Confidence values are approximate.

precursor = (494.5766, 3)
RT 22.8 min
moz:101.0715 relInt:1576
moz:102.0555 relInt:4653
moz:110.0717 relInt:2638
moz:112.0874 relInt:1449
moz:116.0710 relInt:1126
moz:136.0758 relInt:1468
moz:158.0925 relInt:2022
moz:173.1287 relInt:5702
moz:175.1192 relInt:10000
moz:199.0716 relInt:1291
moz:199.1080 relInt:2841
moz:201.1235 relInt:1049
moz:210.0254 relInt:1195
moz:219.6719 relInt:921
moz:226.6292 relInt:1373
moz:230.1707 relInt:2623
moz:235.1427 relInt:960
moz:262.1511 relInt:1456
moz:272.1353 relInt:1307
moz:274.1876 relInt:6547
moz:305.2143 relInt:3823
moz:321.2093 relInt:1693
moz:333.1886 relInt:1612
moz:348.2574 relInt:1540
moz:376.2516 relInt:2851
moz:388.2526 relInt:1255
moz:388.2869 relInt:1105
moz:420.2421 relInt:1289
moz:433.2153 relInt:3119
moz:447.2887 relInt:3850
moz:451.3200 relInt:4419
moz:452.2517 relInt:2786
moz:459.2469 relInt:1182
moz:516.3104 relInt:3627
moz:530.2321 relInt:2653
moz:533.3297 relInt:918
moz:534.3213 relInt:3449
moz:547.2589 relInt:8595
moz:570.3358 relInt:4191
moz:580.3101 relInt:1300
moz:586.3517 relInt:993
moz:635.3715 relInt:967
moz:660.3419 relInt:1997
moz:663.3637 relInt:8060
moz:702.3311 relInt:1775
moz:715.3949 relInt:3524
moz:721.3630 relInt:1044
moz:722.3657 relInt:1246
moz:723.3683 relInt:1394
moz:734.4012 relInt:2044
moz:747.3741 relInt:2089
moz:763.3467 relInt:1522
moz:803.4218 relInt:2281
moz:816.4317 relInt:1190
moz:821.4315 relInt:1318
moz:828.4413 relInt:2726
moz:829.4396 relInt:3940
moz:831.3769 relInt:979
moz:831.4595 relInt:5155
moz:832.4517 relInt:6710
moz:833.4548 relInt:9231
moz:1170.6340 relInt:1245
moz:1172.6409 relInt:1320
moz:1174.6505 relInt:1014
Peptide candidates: {"(+304.21)-M(+15.99)QAENEFHR": "strong, 90%"}
Chemical formula: C56[13C]7H97N17[15N]2O20S
Calculated monoisotopic mass: 1480.7054 Da
Explained intensity: 22%
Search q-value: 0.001
Residues whose order the peaks leave open: N5-E6, F7-H8
Identified fragments:
moz:101.0715 relInt:1576 ion:imm. Q
moz:102.0555 relInt:4653 ion:imm. E
moz:110.0717 relInt:2638 ion:imm. H
moz:112.0874 relInt:1449 ion:imm. R-NH3
moz:116.0710 relInt:1126 ion:?
moz:136.0758 relInt:1468 ion:?
moz:158.0925 relInt:2022 ion:y1-NH3
moz:173.1287 relInt:5702 ion:?
moz:175.1192 relInt:10000 ion:y1
moz:199.0716 relInt:1291 ion:?
moz:199.1080 relInt:2841 ion:?
moz:201.1235 relInt:1049 ion:?
moz:210.0254 relInt:1195 ion:?
moz:219.6719 relInt:921 ion:?
moz:226.6292 relInt:1373 ion:?
moz:230.1707 relInt:2623 ion:?
moz:235.1427 relInt:960 ion:?
moz:262.1511 relInt:1456 ion:?
moz:272.1353 relInt:1307 ion:?
moz:274.1876 relInt:6547 ion:?
moz:305.2143 relInt:3823 ion:tag ion
moz:321.2093 relInt:1693 ion:?
moz:333.1886 relInt:1612 ion:?
moz:348.2574 relInt:1540 ion:?
moz:376.2516 relInt:2851 ion:?
moz:388.2526 relInt:1255 ion:?
moz:388.2869 relInt:1105 ion:?
moz:420.2421 relInt:1289 ion:?
moz:433.2153 relInt:3119 ion:?
moz:447.2887 relInt:3850 ion:?
moz:451.3200 relInt:4419 ion:?
moz:452.2517 relInt:2786 ion:b1
moz:459.2469 relInt:1182 ion:y3
moz:516.3104 relInt:3627 ion:b2-CH4SO
moz:530.2321 relInt:2653 ion:?
moz:533.3297 relInt:918 ion:?
moz:534.3213 relInt:3449 ion:?
moz:547.2589 relInt:8595 ion:?
moz:570.3358 relInt:4191 ion:?
moz:580.3101 relInt:1300 ion:b2
moz:586.3517 relInt:993 ion:?
moz:635.3715 relInt:967 ion:?
moz:660.3419 relInt:1997 ion:?
moz:663.3637 relInt:8060 ion:?
moz:702.3311 relInt:1775 ion:y5
moz:715.3949 relInt:3524 ion:?
moz:721.3630 relInt:1044 ion:?
moz:722.3657 relInt:1246 ion:?
moz:723.3683 relInt:1394 ion:?
moz:734.4012 relInt:2044 ion:?
moz:747.3741 relInt:2089 ion:?
moz:763.3467 relInt:1522 ion:?
moz:803.4218 relInt:2281 ion:?
moz:816.4317 relInt:1190 ion:?
moz:821.4315 relInt:1318 ion:?
moz:828.4413 relInt:2726 ion:?
moz:829.4396 relInt:3940 ion:?
moz:831.3769 relInt:979 ion:y6
moz:831.4595 relInt:5155 ion:?
moz:832.4517 relInt:6710 ion:?
moz:833.4548 relInt:9231 ion:?
moz:1170.6340 relInt:1245 ion:?
moz:1172.6409 relInt:1320 ion:?
moz:1174.6505 relInt:1014 ion:?

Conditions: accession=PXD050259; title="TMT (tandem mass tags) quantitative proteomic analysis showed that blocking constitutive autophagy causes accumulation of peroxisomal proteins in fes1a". In terms of species, the sample is from Arabidopsis thaliana. Experimental condition: material: seedlings; medium: MS solid medium. The peptides come from proteins digested with trypsin. Fragmentation by HCD; spectra measured on Q Exactive HF.